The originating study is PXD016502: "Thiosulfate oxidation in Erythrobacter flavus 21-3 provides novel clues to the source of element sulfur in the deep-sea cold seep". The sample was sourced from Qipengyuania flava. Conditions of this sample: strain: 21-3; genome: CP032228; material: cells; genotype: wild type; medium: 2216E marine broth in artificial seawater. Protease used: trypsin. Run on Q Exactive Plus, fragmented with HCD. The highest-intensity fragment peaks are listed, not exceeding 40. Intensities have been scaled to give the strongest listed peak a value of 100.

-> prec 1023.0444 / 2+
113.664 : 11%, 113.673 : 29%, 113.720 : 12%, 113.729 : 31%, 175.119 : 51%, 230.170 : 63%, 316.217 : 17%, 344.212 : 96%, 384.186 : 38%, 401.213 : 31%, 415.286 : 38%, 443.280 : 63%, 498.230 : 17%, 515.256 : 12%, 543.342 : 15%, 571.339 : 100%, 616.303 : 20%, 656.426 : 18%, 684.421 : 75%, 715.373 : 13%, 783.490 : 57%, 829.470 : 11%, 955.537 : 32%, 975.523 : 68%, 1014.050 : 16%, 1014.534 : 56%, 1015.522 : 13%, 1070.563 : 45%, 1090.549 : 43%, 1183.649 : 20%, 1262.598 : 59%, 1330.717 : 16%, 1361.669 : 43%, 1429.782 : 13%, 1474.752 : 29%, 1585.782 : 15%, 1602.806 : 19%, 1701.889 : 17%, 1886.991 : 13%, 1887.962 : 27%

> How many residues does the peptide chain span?
Length: 16 residues.

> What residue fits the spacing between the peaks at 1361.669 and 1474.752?
The observed gap, 113.083, agrees with the residue mass of leucine or isoleucine (L/I), 113.084.

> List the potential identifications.
  [TMT6plex]-NVQLVGDDLFVTNPER (99%)

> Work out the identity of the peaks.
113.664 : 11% unassigned, 113.673 : 29% unassigned, 113.720 : 12% unassigned, 113.729 : 31% unassigned, 175.119 : 51% y1, 230.170 : 63% cleaved tag, 316.217 : 17% a1, 344.212 : 96% b1, 384.186 : 38% y3-NH3, 401.213 : 31% y3, 415.286 : 38% a2, 443.280 : 63% b2, 498.230 : 17% y4-NH3, 515.256 : 12% y4, 543.342 : 15% a3, 571.339 : 100% b3, 616.303 : 20% y5, 656.426 : 18% a4, 684.421 : 75% b4, 715.373 : 13% y6, 783.490 : 57% b5, 829.470 : 11% unassigned, 955.537 : 32% b7, 975.523 : 68% y8, 1014.050 : 16% unassigned, 1014.534 : 56% parent-NH3++, 1015.522 : 13% unassigned, 1070.563 : 45% b8, 1090.549 : 43% y9, 1183.649 : 20% b9, 1262.598 : 59% y11, 1330.717 : 16% b10, 1361.669 : 43% y12, 1429.782 : 13% b11, 1474.752 : 29% y13, 1585.782 : 15% y14-NH3, 1602.806 : 19% y14, 1701.889 : 17% y15, 1886.991 : 13% unassigned, 1887.962 : 27% unassigned

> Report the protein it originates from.
Enolase (eno, A0A3T1CIR8), residues 307 to 322.